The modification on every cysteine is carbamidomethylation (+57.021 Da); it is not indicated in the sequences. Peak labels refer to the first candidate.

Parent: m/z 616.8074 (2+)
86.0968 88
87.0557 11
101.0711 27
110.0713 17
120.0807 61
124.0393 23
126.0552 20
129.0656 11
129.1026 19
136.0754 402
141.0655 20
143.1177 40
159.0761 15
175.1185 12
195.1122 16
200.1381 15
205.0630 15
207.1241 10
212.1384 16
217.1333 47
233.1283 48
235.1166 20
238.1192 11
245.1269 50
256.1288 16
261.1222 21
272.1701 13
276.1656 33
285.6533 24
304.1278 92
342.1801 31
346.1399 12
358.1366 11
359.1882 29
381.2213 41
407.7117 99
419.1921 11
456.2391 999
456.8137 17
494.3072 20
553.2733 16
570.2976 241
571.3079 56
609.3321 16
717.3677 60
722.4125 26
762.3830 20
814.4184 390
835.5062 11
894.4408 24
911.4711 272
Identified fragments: 87.0557: immonium N, 120.0807: immonium F, 136.0754: immonium Y, 141.0655: b2-H2O, 159.0761: b2, 175.1185: y1, 195.1122: int PP, 217.1333: int PF-CO, 233.1283: int YP-CO, 245.1269: int PF, 261.1222: int YP, 272.1701: y2, 285.6533: y5++, 304.1278: b3-H2O, 342.1801: y3-NH3, 359.1882: y6++, 407.7117: y7++, 419.1921: b4, 456.2391: y8++, 553.2733: y5-NH3, 570.2976: y5, 717.3677: y6, 814.4184: y7, 894.4408: y8-NH3, 911.4711: y8
Rank 1: GTYPPFPNSPR
Confidence in the match: 99%
Other candidates: n/a
Formula: C57H81N15O16 | Intensity explained: 83% | Cleavages seen: 7 of 10 | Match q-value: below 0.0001 | Protein match: Beta-lactamase (BATR1942_00315, A0ABM5LT42) | Location: 30-40 | Taxon: Bacillus atrophaeus | Residues whose order the peaks leave open: G1-T2, P7-S9

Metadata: Biological source: Bacillus atrophaeus ATCC 9372. Sample conditions: strain: ATCC 9372; material: spores; extract: SDS-PAGE single band, trypsin digest. Proteins were subjected to digestion with trypsin. MS/MS acquired on Q Exactive HF.